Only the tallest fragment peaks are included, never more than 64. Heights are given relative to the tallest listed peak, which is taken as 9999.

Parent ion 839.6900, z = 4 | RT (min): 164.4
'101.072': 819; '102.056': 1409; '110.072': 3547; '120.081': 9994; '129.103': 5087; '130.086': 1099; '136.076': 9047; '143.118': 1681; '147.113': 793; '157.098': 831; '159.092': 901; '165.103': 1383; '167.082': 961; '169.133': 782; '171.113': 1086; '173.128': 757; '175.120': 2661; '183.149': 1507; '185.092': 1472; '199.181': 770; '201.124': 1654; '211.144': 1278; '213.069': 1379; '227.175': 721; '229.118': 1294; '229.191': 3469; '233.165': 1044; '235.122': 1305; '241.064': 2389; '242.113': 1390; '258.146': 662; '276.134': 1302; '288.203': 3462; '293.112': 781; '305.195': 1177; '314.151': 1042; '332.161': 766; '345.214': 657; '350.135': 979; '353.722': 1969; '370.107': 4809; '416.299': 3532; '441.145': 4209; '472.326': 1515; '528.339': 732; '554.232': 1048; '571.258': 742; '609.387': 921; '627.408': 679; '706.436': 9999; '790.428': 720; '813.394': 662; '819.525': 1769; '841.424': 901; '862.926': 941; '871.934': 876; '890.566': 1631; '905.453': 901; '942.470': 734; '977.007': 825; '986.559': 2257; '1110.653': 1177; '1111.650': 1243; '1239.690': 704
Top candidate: RTTGIVM(+15.99)DSGDGVTHTVPIYEGYALPHAILR
Conf.: very likely
Modifications: oxidation on M7; Formula: C148H235N41O46S; Calculated monoisotopic mass: 3354.7031 Da; Precursor error: +8.3 ppm; Intensity explained: 37%; Order not shown by the fragments: R1-Y20, G22-Y23, A28-I29
Matched peaks:
ion	m/z
y6	706.436
Y immonium	136.076
H immonium	110.072
y2	288.203
y1	175.120
y6++	353.722
y7	819.525
y8	890.566
y4	472.326
E immonium	102.056
y10 iso1	1111.650
y10	1110.653
y5++	305.195
int. YEG	350.135
y5	609.387
y11	1239.690
int. GVT	258.146
y6-NH3++	345.214

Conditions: Source organism: Homo sapiens. Conditions of this sample: material: peripheral blood mononuclear cells; treatment: inflammatory stimulation; extract: nuclear proteins; method: Q Exactive LC-MS/MS. Precursor fragmentation: HCD.